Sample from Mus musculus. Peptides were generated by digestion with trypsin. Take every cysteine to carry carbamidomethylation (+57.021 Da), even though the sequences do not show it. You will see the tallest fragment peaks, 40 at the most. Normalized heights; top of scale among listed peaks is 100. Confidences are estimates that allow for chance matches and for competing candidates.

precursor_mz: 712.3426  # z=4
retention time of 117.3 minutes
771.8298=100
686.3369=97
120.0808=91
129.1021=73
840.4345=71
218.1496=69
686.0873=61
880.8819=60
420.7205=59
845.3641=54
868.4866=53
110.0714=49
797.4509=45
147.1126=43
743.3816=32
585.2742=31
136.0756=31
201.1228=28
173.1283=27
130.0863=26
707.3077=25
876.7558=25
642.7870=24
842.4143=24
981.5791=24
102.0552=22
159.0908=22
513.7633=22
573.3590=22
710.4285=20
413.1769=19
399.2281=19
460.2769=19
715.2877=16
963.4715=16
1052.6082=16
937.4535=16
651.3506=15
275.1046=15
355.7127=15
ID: no confident match